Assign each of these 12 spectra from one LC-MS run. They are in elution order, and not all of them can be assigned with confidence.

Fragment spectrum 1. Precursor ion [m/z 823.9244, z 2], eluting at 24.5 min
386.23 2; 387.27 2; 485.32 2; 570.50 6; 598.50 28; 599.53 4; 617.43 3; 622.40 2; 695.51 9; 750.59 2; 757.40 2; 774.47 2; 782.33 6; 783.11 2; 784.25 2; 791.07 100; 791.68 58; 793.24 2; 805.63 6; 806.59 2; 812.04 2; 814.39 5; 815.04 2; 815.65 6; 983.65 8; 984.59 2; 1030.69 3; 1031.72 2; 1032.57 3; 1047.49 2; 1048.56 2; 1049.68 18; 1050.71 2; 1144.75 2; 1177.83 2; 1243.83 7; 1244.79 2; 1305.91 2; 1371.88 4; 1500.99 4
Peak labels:
  617.43 y5
  598.50 b6
  695.51 b7
  387.27 y3-NH3
  1030.69 y9-NH3
  1371.88 y13-H2O
  570.50 a6
Peptide candidates:
* RVASALPGM[Oxidation]ENVQEK as its M+2 isotope: toss-up
* QM[Oxidation]VQLQEELEKQK: long shot

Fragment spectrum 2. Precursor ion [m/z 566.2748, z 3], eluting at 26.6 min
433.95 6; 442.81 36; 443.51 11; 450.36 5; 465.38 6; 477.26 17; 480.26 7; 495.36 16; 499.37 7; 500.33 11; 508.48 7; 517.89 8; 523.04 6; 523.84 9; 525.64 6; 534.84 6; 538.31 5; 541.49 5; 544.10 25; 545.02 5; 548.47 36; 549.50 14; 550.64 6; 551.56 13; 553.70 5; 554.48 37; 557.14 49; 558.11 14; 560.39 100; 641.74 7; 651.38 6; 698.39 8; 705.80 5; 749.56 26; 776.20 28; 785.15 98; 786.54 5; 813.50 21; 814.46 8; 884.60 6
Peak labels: no ion series assigned
Peptide candidates: no reliable match

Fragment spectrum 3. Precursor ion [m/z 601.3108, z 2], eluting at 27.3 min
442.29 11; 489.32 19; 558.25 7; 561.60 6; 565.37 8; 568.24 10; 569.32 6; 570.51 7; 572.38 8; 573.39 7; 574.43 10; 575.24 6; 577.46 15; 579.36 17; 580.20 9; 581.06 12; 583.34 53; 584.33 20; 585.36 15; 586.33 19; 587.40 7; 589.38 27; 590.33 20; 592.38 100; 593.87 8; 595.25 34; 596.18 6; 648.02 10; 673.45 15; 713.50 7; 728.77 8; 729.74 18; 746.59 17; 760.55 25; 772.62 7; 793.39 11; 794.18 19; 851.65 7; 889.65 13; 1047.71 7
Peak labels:
  489.32 y4
  673.45 y6
  760.55 y7
  889.65 y8
  1047.71 y10
  442.29 b5
  713.50 b8
  572.38 a7
  592.38 p-H2O 2+
Peptide candidates:
* PGSAESALSVQR: likely

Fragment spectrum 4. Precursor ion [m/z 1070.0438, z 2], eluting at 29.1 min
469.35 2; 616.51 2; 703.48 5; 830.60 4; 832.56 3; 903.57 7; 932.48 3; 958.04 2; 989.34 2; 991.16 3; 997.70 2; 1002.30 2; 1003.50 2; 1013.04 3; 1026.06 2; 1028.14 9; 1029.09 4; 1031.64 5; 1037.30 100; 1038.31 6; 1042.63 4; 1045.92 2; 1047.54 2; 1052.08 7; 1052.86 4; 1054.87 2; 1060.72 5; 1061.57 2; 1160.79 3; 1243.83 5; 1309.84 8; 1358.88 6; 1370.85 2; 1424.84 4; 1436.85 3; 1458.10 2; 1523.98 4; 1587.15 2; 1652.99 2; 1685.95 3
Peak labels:
  703.48 y6
  832.56 y7
  903.57 y8
  1031.64 y9
  1160.79 y10
  830.60 b8
  469.35 b5-H2O
Peptide candidates:
* ASTKVEVDM[Oxidation]EKAESLQVTR as its M+2 isotope: very likely

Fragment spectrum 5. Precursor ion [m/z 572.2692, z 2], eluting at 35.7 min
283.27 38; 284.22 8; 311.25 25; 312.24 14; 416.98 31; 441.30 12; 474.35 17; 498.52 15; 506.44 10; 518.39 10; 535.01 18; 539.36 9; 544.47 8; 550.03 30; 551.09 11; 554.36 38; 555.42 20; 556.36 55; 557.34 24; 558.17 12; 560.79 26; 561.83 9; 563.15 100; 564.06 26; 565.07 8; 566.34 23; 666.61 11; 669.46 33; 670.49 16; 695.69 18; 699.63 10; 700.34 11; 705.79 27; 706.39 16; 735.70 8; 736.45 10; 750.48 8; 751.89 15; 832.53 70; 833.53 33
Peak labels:
  312.24 y2
  441.30 y3
  556.36 y4
  669.46 y5
  832.53 y6
  416.98 y6 2+
  498.52 y7 2+
  311.25 b2
  474.35 b3
  539.36 y4-NH3
  283.27 a2
  563.15 p-H2O 2+
  557.34 y4 M+1
  670.49 y5 M+1
  833.53 y6 M+1
Peptide candidates:
* FYYLDEHR as its M+1 isotope: near certain

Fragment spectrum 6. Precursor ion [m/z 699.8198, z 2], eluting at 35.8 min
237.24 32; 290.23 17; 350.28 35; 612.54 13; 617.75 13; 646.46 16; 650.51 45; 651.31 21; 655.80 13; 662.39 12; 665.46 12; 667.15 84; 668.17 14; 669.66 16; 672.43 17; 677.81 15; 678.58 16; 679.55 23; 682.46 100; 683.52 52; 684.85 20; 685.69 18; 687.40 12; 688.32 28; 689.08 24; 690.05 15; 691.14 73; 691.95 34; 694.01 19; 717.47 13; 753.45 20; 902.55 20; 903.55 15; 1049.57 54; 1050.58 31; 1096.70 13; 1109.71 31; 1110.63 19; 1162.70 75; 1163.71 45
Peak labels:
  290.23 y2
  682.46 y6
  753.45 y7
  237.24 b2
  350.28 b3
  683.52 y6 M+1
Peptide candidates:
* VHLFM[Oxidation]AGGYDDR as its M+2 isotope: toss-up

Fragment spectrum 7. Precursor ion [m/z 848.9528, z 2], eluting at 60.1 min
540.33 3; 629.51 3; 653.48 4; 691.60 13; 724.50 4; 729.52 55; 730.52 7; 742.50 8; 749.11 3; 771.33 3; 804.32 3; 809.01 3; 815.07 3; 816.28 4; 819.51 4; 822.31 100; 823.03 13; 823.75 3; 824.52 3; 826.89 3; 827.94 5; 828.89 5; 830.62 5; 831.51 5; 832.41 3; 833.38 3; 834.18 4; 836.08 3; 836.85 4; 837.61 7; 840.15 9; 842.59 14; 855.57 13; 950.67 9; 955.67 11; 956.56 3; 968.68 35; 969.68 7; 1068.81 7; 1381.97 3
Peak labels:
  729.52 y6
  842.59 y7
  955.67 y8
  1068.81 y9
  1381.97 y12
  691.60 y12 2+
  749.11 y13 2+
  629.51 b6
  742.50 b7
  855.57 b8
  968.68 b9
  824.52 y7-H2O
  724.50 b7-H2O
  837.61 b8-H2O
  950.67 b9-H2O
  840.15 p-H2O 2+
  730.52 y6 M+1
  956.56 y8 M+1
  969.68 b9 M+1
Peptide candidates:
* LSDPSELLLPDQIEK: very likely

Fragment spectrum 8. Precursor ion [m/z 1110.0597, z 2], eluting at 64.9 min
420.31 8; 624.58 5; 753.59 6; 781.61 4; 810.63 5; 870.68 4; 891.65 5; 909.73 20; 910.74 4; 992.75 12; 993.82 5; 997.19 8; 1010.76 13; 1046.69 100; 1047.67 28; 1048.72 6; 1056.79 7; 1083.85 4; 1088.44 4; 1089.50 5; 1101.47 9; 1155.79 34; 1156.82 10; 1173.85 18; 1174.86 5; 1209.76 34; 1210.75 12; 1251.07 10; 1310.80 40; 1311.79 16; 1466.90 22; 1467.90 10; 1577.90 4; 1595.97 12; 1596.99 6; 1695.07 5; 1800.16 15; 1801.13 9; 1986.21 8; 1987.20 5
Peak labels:
  420.31 y3
  1046.69 y9
  1209.76 y10
  1310.80 y11
  1466.90 y13
  1595.97 y14
  1695.07 y15
  997.19 y18 2+
  624.58 b6
  753.59 b7
  810.63 b8
  909.73 b9
  1010.76 b10
  1173.85 b11
  1800.16 b17
  1986.21 b18
  1577.90 y14-H2O
  891.65 b9-H2O
  992.75 b10-H2O
  1155.79 b11-H2O
  1101.47 p-H2O 2+
  910.74 b9 M+1
  1047.67 y9 M+1
  1174.86 b11 M+1
  1210.75 y10 M+1
  1311.79 y11 M+1
  1467.90 y13 M+1
  1596.99 y14 M+1
  1801.13 b17 M+1
  1987.20 b18 M+1
Peptide candidates:
* ILQGLVEGVTYPAC[+47.9847]HGIWSK: long shot

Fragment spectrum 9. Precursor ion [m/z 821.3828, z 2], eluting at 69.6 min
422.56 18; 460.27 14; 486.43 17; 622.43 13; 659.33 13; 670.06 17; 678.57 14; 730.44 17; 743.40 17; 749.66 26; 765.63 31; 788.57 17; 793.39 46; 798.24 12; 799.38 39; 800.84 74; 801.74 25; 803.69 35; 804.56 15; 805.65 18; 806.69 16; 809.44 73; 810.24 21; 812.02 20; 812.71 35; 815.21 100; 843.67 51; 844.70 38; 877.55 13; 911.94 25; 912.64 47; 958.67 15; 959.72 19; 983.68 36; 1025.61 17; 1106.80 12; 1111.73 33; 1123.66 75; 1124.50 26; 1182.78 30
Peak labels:
  678.57 y5
  765.63 y6
  912.64 y7
  983.68 y8
  1111.73 y10
  1182.78 y11
Peptide candidates:
* M[Oxidation]FYAGAAFSDFLQR as its M+2 isotope: likely

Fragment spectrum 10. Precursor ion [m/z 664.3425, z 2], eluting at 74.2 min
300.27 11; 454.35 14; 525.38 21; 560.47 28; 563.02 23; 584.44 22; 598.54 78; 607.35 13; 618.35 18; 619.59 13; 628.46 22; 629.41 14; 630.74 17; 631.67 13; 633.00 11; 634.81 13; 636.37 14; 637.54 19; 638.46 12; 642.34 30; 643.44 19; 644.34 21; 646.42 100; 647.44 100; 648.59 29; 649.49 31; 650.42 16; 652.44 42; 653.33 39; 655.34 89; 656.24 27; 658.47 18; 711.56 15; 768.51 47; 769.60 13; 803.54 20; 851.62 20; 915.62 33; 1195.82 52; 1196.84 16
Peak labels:
  454.35 y4
  525.38 y5
  711.56 y6
  768.51 y7
  915.62 y8
  300.27 b3
  560.47 b5
  803.54 b7
  563.02 b10 2+
  1195.82 b11
  598.54 b11 2+
  655.34 p-H2O 2+
  769.60 y7 M+1
  1196.84 b11 M+1
Peptide candidates:
* LADLFGWAHLAN: near certain

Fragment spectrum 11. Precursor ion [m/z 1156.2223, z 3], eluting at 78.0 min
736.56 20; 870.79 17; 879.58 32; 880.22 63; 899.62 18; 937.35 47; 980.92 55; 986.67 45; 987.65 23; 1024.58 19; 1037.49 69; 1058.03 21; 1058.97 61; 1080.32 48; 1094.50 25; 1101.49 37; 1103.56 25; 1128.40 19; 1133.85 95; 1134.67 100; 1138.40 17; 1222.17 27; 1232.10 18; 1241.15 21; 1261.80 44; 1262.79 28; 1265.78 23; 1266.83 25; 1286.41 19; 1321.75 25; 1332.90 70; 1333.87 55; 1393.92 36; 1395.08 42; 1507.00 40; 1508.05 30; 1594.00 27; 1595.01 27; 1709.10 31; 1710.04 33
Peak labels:
  736.56 y6
  899.62 y7
  986.67 y8
  1133.85 y9
  1261.80 y11
  1332.90 y12
  880.22 y16 2+
  937.35 y17 2+
  980.92 y18 2+
  1037.49 y19 2+
  1101.49 y20 2+
  1222.17 y22 2+
  1286.41 y23 2+
  1321.75 y24 2+
  1395.08 y25 2+
  1594.00 y29-H2O 2+
  987.65 y8 M+1
  1262.79 y11 M+1
  1333.87 y12 M+1
Peptide candidates:
* M[Oxidation]ISQEAFAQQLQLSDPQ[Deamidated]TVAGAFSYFQQDAK as its M+2 isotope: likely
* M[Oxidation]ISQEAFAQQLQLSDPQTVAGAFSYFQQDAK as its M+3 isotope: long shot

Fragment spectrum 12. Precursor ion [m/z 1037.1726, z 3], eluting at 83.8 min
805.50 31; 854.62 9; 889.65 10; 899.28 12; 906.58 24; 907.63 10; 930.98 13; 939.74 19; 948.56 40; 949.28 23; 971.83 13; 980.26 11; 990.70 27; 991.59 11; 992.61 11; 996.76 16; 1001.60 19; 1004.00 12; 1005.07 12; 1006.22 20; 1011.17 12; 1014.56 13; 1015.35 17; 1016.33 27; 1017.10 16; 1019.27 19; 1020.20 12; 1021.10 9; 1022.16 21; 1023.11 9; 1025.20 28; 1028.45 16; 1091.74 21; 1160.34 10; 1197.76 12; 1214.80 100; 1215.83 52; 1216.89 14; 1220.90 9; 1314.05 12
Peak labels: no ion series assigned
Peptide candidates: unassigned

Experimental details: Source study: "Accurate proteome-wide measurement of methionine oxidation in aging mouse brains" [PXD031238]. Source organism: Mus musculus. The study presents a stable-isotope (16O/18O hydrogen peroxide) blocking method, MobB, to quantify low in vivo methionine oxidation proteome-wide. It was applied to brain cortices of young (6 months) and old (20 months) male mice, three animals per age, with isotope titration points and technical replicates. Recorded for this sample: strain: C57BL/6; material: brain cortex. Proteolysis: trypsin. Measured on Orbitrap Fusion Lumos (CID). Fragments were measured at unit resolution, so match them within 0.5 m/z.